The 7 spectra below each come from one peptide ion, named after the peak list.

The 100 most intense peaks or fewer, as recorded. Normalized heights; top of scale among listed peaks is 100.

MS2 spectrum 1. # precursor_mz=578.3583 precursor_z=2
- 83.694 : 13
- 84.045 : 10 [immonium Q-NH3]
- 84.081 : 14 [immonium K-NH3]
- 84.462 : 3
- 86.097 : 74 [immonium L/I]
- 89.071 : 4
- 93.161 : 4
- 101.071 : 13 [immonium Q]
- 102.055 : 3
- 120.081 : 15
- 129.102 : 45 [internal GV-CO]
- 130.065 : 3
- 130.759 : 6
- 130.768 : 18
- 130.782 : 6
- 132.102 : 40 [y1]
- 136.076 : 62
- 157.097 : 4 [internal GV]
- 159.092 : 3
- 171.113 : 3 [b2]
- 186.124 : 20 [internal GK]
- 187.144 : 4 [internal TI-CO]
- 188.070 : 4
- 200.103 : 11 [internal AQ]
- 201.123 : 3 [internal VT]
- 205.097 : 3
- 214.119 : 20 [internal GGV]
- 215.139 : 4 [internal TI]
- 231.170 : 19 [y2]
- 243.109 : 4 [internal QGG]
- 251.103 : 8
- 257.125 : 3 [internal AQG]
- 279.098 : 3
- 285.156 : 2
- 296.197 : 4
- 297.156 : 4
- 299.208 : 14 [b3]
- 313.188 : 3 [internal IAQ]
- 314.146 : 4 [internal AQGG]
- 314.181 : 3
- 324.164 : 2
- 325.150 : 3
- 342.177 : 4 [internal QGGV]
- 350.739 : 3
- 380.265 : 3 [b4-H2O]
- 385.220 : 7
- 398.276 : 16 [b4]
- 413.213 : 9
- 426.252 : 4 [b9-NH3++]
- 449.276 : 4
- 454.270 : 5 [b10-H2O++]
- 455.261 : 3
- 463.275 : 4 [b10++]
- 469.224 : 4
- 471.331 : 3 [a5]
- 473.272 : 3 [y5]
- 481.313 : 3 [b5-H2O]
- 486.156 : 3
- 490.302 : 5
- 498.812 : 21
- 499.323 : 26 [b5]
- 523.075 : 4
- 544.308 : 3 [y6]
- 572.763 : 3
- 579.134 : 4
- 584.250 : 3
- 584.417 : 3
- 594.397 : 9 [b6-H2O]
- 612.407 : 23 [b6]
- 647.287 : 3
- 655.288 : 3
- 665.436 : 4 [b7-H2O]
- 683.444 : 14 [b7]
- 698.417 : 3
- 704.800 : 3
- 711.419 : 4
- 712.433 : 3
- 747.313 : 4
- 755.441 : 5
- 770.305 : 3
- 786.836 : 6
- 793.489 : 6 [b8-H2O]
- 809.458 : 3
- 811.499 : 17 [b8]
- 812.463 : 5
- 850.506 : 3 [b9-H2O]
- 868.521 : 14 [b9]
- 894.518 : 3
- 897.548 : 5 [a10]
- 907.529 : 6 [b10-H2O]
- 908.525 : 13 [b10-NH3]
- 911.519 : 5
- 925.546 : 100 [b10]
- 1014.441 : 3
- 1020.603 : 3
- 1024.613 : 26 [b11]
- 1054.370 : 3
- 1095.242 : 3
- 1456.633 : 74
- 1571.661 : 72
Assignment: LGKVTIAQGGVL
Reliability: 0.99

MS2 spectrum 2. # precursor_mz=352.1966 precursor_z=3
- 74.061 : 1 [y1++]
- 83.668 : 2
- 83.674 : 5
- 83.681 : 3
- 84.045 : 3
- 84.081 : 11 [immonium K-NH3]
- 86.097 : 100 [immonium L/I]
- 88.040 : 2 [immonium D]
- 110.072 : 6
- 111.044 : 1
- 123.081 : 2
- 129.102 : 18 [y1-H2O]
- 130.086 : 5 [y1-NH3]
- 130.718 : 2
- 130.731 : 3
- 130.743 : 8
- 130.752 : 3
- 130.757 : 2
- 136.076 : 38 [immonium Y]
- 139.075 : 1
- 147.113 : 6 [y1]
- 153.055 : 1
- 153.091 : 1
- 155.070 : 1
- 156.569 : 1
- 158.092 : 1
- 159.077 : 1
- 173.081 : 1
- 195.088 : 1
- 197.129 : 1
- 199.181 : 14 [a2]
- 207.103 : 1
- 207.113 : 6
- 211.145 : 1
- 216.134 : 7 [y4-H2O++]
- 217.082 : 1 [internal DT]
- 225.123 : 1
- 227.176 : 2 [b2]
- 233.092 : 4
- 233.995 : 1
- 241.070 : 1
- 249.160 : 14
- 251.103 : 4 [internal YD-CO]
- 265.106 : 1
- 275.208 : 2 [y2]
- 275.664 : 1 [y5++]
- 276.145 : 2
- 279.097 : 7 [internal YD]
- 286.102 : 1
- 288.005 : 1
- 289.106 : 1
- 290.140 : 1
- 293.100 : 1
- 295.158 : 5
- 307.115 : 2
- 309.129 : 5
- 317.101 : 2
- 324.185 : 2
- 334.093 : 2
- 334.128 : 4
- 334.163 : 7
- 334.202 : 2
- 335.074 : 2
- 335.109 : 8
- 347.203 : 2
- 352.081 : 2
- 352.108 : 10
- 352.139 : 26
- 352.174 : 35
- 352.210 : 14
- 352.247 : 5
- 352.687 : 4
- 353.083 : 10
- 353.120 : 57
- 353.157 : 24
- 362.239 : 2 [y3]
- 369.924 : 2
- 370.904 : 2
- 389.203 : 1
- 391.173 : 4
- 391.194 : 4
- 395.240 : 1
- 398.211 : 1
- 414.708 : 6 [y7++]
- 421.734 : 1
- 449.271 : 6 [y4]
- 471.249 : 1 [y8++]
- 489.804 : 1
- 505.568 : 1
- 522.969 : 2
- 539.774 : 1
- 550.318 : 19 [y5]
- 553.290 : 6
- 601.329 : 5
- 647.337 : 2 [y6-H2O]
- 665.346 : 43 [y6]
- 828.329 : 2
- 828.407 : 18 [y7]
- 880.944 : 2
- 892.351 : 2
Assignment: ILYDTSSKK
Reliability: 0.99

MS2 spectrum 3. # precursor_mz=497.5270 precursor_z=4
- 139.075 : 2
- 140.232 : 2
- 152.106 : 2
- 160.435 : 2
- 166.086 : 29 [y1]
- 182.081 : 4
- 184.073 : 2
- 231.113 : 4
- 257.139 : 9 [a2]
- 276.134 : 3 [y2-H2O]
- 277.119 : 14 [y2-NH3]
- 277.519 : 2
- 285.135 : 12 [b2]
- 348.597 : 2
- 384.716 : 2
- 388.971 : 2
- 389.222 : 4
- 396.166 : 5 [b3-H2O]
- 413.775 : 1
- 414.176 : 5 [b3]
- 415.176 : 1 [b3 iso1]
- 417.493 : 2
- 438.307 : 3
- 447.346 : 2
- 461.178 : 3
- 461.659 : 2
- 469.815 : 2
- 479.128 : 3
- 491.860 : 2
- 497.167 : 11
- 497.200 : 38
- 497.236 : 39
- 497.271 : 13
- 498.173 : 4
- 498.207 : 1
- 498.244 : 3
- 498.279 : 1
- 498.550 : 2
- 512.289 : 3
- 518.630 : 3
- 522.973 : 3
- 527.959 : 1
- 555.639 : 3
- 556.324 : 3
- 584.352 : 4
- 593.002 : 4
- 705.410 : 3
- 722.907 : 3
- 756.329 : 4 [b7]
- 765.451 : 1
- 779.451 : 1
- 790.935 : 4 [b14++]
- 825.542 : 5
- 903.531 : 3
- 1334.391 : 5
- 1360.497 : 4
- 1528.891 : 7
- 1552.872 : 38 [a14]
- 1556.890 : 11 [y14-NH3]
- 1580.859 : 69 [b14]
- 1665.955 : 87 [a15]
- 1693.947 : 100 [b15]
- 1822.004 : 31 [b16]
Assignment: HFELGGDKKRKGQVIQF
Reliability: 0.90

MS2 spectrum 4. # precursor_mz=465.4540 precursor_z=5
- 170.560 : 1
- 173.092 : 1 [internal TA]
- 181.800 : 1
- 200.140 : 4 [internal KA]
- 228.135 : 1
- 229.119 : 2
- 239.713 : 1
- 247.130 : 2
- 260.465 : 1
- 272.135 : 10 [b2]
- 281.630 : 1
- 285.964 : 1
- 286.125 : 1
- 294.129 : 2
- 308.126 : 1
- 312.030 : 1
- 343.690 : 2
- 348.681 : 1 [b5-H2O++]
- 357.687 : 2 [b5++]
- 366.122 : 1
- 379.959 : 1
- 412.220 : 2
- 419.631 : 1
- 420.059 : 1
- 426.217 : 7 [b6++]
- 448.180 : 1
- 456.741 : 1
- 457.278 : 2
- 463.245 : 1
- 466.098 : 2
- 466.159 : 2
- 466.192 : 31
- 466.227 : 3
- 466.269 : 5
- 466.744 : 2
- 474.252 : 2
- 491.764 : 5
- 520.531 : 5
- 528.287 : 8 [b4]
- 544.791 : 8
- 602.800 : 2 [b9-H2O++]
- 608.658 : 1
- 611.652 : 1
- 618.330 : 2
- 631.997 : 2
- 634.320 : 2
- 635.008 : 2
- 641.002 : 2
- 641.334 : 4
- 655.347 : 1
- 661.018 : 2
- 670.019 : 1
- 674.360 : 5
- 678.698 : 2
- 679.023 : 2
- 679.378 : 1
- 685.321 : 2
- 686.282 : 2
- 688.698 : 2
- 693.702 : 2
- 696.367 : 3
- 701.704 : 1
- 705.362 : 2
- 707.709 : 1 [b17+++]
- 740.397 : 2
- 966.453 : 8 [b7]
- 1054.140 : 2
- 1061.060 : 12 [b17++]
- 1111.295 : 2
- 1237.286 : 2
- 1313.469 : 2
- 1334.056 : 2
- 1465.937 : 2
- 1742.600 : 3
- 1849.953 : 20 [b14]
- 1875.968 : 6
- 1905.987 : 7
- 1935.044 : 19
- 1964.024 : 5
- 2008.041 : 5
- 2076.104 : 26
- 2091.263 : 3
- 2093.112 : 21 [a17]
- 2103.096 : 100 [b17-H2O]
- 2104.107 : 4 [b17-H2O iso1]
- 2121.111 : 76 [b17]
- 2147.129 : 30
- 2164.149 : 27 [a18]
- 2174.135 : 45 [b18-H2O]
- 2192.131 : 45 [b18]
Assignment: RDQKWHDKQYKKAHLGTAL
Reliability: 0.90

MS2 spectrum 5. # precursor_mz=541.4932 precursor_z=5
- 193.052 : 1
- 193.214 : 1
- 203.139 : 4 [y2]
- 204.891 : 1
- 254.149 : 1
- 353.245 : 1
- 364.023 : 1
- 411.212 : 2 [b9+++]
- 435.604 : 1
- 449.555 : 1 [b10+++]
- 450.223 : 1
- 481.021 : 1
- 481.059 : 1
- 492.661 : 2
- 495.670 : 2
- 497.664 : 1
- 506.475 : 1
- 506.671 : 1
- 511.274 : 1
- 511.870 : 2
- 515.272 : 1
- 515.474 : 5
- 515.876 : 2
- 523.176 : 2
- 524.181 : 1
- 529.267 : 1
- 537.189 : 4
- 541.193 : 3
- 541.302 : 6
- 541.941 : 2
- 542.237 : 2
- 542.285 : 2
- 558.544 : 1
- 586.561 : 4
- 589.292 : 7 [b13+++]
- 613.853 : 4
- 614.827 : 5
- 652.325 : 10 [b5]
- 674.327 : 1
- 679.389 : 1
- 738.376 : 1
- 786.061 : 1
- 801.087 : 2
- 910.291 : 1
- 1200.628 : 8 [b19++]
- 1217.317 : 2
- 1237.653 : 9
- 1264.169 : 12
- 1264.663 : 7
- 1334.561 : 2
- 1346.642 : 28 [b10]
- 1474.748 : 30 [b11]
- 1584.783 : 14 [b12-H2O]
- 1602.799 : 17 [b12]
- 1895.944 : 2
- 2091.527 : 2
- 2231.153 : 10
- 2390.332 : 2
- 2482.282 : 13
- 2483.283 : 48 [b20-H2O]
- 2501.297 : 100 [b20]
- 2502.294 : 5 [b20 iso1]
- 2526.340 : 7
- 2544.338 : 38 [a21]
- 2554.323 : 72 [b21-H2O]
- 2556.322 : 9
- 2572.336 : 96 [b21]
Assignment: SHRRDQKWHDKQYKKAHLGTAL
Reliability: 0.90

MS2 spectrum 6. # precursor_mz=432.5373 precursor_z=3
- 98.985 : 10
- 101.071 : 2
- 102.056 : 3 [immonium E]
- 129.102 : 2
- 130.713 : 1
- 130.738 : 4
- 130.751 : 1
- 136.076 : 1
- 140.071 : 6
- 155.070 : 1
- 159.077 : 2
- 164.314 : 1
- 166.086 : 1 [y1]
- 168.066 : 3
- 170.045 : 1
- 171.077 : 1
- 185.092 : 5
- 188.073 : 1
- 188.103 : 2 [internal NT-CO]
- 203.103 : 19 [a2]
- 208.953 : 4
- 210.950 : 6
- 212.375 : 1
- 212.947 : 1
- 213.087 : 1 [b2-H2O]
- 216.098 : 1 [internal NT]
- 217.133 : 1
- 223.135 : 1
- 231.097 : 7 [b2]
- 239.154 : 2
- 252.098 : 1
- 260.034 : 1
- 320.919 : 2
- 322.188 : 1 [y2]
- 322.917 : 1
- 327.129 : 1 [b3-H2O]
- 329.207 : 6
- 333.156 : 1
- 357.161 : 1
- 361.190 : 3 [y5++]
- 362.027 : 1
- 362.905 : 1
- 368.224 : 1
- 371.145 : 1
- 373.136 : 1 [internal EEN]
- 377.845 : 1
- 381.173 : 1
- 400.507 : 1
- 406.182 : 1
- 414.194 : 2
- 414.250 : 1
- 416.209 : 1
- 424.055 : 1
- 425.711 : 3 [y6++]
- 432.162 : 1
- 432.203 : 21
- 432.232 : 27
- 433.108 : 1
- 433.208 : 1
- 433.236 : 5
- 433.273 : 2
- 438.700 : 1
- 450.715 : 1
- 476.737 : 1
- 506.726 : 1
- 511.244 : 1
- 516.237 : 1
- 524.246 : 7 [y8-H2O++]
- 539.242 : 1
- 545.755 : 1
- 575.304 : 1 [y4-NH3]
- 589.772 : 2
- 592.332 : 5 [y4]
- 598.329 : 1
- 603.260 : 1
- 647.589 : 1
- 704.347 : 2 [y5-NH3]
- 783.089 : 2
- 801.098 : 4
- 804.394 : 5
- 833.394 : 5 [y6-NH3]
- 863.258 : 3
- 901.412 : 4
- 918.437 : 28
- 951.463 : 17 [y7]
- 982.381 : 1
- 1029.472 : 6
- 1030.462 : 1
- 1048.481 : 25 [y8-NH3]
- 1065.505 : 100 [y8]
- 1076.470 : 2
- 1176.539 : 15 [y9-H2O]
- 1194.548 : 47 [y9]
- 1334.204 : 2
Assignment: TENTEENRRF
Reliability: 0.99

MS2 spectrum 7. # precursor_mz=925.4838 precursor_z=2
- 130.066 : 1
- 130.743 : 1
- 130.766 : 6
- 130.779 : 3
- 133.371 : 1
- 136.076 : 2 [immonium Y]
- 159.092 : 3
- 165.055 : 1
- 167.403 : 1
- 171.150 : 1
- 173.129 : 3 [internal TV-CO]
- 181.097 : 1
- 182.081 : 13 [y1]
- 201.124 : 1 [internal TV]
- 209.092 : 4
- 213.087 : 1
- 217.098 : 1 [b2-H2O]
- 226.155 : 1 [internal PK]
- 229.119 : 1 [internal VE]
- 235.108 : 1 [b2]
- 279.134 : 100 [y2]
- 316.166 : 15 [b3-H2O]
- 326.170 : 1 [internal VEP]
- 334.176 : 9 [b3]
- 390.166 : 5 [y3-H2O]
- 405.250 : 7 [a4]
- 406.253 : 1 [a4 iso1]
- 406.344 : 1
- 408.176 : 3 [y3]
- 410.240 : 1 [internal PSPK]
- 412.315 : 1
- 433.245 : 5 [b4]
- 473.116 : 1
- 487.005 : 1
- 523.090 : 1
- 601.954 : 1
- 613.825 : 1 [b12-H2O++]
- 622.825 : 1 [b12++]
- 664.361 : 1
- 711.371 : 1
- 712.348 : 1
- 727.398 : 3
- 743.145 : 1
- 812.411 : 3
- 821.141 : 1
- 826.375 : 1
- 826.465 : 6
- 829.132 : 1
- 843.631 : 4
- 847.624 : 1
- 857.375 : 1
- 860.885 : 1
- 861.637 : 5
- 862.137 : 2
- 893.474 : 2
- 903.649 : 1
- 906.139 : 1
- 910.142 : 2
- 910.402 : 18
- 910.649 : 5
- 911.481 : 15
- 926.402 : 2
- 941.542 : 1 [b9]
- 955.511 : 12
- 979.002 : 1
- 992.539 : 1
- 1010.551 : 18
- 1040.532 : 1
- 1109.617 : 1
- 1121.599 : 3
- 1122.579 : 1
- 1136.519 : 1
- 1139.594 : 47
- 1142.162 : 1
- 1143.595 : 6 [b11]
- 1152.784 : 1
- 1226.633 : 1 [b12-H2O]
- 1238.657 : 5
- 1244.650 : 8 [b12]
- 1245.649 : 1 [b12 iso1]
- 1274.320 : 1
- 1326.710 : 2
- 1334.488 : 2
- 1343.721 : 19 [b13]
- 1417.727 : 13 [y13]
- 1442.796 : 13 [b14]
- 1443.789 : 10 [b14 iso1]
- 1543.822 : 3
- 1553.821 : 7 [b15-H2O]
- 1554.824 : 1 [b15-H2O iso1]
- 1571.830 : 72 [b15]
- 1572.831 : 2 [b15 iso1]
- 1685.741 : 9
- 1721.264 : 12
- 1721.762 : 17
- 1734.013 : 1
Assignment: FSVVPSPKVSDTVVEPY
Reliability: 0.99

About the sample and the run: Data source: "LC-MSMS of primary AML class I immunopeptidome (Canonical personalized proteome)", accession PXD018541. The sample was sourced from Homo sapiens. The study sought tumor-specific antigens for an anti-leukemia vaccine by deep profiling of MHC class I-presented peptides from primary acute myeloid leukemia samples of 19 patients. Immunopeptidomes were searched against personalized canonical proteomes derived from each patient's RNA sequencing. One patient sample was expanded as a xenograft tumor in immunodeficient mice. Keep in mind that nobody digested this sample with a protease before measuring it. MS used: Q Exactive HF.